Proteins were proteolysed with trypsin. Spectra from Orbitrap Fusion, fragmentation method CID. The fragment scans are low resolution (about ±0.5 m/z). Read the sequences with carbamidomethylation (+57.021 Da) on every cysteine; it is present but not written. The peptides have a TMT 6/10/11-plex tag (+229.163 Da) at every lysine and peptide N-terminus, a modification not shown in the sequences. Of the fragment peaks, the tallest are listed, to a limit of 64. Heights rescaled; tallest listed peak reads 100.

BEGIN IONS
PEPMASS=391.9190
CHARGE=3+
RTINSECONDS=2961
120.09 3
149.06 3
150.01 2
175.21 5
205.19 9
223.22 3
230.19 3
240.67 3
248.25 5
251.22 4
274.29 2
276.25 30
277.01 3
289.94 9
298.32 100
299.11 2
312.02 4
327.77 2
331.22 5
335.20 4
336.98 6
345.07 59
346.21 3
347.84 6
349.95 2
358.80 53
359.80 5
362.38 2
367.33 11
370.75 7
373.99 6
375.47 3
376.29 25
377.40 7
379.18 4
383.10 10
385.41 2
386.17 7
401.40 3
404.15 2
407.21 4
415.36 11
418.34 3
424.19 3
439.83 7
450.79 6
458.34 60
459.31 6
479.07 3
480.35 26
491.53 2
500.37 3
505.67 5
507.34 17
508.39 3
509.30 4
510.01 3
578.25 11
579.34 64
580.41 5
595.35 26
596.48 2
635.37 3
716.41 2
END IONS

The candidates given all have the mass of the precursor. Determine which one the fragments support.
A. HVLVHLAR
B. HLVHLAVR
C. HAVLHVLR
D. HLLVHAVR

Result: B, HLVHLAVR. Number of matched b and y ions: 10 for A, 18 for B, 4 for C and 11 for D.

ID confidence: 99%
Peak annotations: 175.21 [y1+] | 274.29 [y2+] | 298.32 [y5++] | 345.07 [y3+] | 358.80 [b4++] | 367.33 [b1+] | 415.36 [b5++] | 450.79 [b6++] | 458.34 [y4+] | 459.31 [y4+ 13C] | 480.35 [b2+] | 500.37 [b7++] | 578.25 [y5-NH3+] | 579.34 [b3+] | 580.41 [b3+ 13C] | 595.35 [y5+] | 596.48 [y5+ 13C] | 716.41 [b4+]